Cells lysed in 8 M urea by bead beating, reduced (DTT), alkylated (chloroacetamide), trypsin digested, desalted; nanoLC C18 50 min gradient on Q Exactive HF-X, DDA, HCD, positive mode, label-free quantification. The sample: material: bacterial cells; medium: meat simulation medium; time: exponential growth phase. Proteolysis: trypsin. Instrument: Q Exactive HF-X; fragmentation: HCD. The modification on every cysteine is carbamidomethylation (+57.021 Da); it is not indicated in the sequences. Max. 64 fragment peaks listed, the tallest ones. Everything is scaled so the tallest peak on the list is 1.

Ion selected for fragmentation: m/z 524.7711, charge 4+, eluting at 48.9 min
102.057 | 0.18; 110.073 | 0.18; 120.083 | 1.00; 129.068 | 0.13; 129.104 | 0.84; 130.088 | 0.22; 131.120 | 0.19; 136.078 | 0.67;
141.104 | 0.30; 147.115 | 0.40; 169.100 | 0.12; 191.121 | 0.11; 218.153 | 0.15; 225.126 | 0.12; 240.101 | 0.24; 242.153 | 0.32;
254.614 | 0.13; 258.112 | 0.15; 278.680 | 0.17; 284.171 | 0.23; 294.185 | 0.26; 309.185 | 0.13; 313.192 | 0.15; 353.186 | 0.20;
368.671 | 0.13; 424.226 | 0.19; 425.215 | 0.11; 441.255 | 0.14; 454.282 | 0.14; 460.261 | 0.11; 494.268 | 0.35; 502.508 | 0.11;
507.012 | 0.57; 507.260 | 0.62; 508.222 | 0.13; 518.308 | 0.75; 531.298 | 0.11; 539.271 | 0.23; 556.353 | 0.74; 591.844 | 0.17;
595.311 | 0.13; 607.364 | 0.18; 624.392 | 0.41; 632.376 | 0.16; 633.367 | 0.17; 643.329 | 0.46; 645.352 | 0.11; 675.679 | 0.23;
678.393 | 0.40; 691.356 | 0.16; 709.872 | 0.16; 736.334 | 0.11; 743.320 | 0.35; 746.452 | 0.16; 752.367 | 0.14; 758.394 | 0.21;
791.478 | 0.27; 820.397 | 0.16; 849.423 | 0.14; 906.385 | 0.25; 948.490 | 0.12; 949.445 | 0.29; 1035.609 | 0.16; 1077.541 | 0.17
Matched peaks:
147.115	y1
294.185	y2
441.255	y3
691.356	y5
820.397	y6
949.445	y7
1077.541	y8
539.271	y8++
645.352	y10++
709.872	y11++
595.311	y14+++
643.329	y16+++
675.679	y17+++
507.012	y17++++
169.100	b2
129.104	y1-H2O
130.088	y1-NH3
424.226	y3-NH3
141.104	a2
508.222	internal PSGHE
102.057	immonium E
110.073	immonium H
120.083	immonium F
136.078	immonium Y
507.260	y17++++ M+1
Ranked matches:
* APSGHEVELVKEESYFFK (99%)
Modified residues: none; Elemental formula: C97H142N22O30; Theoretical neutral mass: 2095.0262 Da; Error: +13.9 ppm; Intensity explained: 49%; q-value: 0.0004; Order not shown by the fragments: S3-G4, H5-V7, L9-V10, S14-Y15